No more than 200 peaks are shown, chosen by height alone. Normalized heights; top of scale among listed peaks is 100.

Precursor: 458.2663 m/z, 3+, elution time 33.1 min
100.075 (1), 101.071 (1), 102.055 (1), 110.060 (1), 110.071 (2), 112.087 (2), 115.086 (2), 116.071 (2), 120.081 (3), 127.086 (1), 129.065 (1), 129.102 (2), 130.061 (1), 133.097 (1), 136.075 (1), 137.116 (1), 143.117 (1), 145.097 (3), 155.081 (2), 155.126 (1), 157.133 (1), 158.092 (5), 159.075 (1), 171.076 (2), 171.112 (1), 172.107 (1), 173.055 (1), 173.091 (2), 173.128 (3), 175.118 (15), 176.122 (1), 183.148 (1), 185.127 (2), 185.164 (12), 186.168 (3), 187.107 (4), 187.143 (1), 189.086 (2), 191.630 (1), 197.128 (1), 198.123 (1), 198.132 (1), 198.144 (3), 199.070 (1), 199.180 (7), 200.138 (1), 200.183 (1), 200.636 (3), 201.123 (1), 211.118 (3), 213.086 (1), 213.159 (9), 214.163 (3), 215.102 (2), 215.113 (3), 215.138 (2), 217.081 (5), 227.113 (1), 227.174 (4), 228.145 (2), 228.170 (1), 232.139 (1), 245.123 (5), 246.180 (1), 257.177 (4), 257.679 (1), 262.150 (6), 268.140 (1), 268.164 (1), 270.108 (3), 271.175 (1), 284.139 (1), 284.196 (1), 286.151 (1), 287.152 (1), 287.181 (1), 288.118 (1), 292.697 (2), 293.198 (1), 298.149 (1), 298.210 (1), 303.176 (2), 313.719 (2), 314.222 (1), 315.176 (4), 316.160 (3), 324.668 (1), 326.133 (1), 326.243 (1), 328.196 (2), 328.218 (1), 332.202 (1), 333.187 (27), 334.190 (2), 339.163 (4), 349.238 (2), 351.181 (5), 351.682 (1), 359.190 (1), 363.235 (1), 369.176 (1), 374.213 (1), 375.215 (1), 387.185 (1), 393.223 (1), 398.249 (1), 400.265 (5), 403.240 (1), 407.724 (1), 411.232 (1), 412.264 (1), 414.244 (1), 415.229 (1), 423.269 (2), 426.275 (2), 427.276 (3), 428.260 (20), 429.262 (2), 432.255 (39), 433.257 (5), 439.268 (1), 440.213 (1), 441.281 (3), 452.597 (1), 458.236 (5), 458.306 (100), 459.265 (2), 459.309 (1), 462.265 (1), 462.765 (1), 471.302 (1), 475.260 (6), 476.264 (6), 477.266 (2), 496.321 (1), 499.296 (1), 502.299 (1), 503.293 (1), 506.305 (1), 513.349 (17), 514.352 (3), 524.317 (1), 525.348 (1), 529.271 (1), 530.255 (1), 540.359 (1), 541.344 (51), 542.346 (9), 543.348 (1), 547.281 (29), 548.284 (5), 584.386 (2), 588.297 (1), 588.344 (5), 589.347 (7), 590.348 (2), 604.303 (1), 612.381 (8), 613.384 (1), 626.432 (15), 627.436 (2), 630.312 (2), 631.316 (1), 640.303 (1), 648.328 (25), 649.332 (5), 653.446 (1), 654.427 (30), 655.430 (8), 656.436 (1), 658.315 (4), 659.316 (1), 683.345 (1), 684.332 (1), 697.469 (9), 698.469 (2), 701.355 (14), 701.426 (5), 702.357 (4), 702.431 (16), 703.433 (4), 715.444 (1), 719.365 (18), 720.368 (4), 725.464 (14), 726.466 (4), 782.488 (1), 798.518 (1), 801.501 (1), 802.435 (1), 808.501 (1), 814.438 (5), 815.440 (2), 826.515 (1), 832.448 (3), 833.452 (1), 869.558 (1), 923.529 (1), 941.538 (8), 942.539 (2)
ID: ARSILLATDVASR
Confidence: secure
Runners-up: none close
Mods: none; Explained intensity: 62%; Backbone bonds with an ion: 11 of 12; Order taken from the database: A1-R2
Assigned peaks: 112.087 [imm R-NH3] | 143.117 [internal-VA-CO] | 145.097 [internal-AT-CO] | 155.081 [internal-AT-H2O] | 157.133 [internal-LA-CO] | 158.092 [b3²⁺] | 159.075 [internal-AS] | 171.112 [internal-VA] | 173.091 [internal-AT] | 173.128 [internal-SI-CO] | 175.118 [y1] | 176.122 [y1 M+1] | 185.127 [internal-LA] | 187.107 [internal-DV-CO] | 189.086 [internal-TD-CO] | 199.070 [internal-TD-H2O] | 199.180 [internal-IL-CO] | 200.183 [internal-IL-CO M+1] | 201.123 [internal-SI] | 211.118 [b2-NH3] | 215.102 [internal-DV] | 217.081 [internal-TD] | 227.174 [internal-IL] | 228.145 [b2] | 245.123 [y2-NH3] | 262.150 [y2] | 270.108 [internal-ATD-H2O] | 271.175 [b5²⁺] | 287.181 [a3] | 288.118 [internal-ATD] | 298.149 [b3-NH3] | 298.210 [internal-LLA] | 315.176 [b3] | 316.160 [y3-NH3] | 324.668 [y6²⁺] | 333.187 [y3] | 334.190 [y3 M+1] | 351.181 [y7-H2O²⁺] | 351.682 [y7-H2O²⁺ M+1] | 363.235 [b7²⁺] | 387.185 [internal-ATDV] | 400.265 [a4] | 407.724 [y8-H2O²⁺] | 411.232 [b4-NH3] | 414.244 [y4-H2O] | 415.229 [y4-NH3] | 428.260 [b4] | 429.262 [b4 M+1] | 432.255 [y4] | 433.257 [y4 M+1] | 462.265 [b9-H2O²⁺] | 462.765 [b9-H2O²⁺ M+1] | 513.349 [a5] | 514.352 [a5 M+1] | 524.317 [b5-NH3] | 529.271 [y5-H2O] | 530.255 [y5-NH3] | 541.344 [b5] | 542.346 [b5 M+1] | 543.348 [b5 M+2] | 547.281 [y5] | 548.284 [y5 M+1] | 626.432 [a6] | 627.436 [a6 M+1] | 630.312 [y6-H2O] | 631.316 [y6-H2O M+1] | 648.328 [y6] | 649.332 [y6 M+1] | 654.427 [b6] | 655.430 [b6 M+1] | 656.436 [b6 M+2] | 697.469 [a7] | 698.469 [a7 M+1] | 701.355 [y7-H2O] | 702.357 [y7-H2O M+1] | 719.365 [y7] | 720.368 [y7 M+1] | 725.464 [b7] | 726.466 [b7 M+1] | 798.518 [a8] | 808.501 [b8-H2O] | 814.438 [y8-H2O] | 815.440 [y8-H2O M+1] | 826.515 [b8] | 832.448 [y8] | 833.452 [y8 M+1] | 923.529 [b9-H2O] | 941.538 [b9] | 942.539 [b9 M+1]

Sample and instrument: This sample is of Homo sapiens origin. Recorded for this sample: strain: HEK293; material: cells; extract: total proteome; method: SILAC labelling; fraction: 09. Enzyme: trypsin. Fragmented by HCD.